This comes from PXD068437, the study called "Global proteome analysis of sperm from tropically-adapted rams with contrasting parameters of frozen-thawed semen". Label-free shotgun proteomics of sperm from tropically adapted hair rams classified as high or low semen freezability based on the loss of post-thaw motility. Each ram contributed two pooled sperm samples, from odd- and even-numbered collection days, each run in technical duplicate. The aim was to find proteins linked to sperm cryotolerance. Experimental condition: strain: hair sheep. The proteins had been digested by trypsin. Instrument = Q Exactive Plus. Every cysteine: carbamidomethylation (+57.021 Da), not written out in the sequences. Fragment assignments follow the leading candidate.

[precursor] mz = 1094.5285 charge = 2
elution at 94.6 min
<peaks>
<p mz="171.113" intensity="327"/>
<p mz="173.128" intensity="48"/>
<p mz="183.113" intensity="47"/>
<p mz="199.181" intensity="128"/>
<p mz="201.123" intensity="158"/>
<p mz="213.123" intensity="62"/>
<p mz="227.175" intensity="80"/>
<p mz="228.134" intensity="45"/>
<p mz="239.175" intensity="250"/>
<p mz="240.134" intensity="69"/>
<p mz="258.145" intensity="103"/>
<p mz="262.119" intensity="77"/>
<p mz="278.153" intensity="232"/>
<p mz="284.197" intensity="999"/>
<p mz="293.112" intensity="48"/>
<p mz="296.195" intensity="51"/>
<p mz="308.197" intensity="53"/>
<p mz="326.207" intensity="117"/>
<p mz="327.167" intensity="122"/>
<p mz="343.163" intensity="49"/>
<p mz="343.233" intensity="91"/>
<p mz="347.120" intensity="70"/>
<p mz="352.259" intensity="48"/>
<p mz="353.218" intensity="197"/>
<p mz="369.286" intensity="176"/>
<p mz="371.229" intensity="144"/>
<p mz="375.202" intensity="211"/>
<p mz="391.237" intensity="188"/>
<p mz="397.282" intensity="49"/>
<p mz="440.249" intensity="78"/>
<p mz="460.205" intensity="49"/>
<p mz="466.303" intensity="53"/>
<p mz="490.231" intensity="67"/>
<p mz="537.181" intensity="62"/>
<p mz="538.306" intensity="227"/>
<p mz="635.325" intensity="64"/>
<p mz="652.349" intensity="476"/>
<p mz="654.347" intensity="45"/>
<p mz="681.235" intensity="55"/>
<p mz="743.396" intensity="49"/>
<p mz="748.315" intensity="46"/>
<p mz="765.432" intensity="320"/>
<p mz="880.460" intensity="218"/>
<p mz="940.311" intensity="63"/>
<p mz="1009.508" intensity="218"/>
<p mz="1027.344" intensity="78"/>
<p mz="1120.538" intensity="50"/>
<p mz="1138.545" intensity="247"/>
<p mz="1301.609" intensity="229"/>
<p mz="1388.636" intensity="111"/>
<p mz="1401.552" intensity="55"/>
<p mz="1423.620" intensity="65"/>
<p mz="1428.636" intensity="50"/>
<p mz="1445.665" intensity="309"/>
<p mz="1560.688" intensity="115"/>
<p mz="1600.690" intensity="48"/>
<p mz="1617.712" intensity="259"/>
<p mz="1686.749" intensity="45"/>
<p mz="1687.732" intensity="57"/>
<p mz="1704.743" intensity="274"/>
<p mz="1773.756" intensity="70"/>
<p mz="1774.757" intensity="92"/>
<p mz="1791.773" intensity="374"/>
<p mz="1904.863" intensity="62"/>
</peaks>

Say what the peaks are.
278.15 y(2) | 391.24 y(3) | 538.31 y(4) | 652.35 y(5) | 765.43 y(6) | 880.46 y(7) | 1009.51 y(8) | 1138.55 y(9) | 1301.61 y(10) | 1388.64 y(11) | 1445.67 y(12) | 1560.69 y(13) | 1617.71 y(14) | 1704.74 y(15) | 1791.77 y(16) | 1904.86 y(17) | 171.11 b(2) | 284.20 b(3) | 397.28 b(4) | 743.40 b(8) | 1423.62 b(14) | 635.33 y(5)-NH3 | 1120.54 y(9)-H2O | 1428.64 y(12)-NH3 | 1600.69 y(14)-NH3 | 1773.76 y(16)-H2O | 1774.76 y(16)-NH3 | 466.30 b(5)-H2O | 369.29 a(4) | 173.13 internal LS-CO | 183.11 internal LS-H2O | 199.18 internal LL-CO | 201.12 internal LS | 227.18 internal LL | 228.13 internal IN | 262.12 internal NF | 293.11 internal YE | 343.16 internal DIN | 347.12 internal SSGD | 371.23 internal GLLS | 375.20 internal INF | 490.23 internal DINF | 537.18 internal YEED

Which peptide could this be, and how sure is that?
IGLLSSGDGSYEEDINFLMK
P(correct): 99%
Alternative assignments: none close

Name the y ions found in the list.
y2, y3, y4, y5, y6, y7, y8, y9, y10, y11, y12, y13, y14, y15, y16 and y17.

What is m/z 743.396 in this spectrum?
The peak at m/z 743.396 is assigned to b(8), which represents the first 8 residues (IGLLSSGD), charge 1+.

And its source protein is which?
Angiotensin-converting enzyme (JEQ12_002624, A0A835ZYJ7), residues 1050 to 1069 (not unique: other genes encoding it, 1).

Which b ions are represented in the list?
b2, b3, b4, b8 and b14.